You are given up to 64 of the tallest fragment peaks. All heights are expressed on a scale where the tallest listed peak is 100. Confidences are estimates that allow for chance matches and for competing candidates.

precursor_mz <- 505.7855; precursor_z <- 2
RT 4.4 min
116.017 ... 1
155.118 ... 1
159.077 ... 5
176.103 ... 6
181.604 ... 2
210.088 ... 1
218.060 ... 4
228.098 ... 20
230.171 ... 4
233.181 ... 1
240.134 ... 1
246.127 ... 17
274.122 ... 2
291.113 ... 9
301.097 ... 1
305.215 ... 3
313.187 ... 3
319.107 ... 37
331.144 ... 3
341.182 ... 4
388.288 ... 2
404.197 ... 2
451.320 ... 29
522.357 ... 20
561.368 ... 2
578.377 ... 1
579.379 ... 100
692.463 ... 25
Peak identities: b2 (159.077); internal GC(+57.02) (218.060); internal C(+57.02)I-CO (246.127); internal C(+57.02)I (274.122); a3 (291.113); b3-H2O (301.097); tag ion (305.215); b3 (319.107); internal GC(+57.02)I (331.144); y1 (451.320); y2 (522.357); y3-H2O (561.368); y3 (579.379); y4 (692.463)
Leading candidate: TGC(+57.02)IGAK(+304.21) (confident, 98%)
PTMs: carbamidomethylation on C3 and a TMTpro tag on K7
Molecular formula: C36[13C]7H76N10[15N]2O13S
Error: +1.3 ppm
Intensity explained: 84%
Backbone bonds with an ion: 5 of 6
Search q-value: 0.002
Source protein: Large ribosomal subunit protein uL5 (Rpl11, Q9CXW4)
Residues: 148-154
Neutral mass: 1009.556 Da
Order taken from the database: T1-G2

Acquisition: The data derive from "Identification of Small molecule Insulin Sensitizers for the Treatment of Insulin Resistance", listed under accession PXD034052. The origin of the sample is Mus musculus. Sample conditions: multiplex: pooled TMTpro-16plex channels of mixed experimental conditions. The sample was digested using trypsin. The measurements used Orbitrap Eclipse as the mass spectrometer and HCD for fragmentation.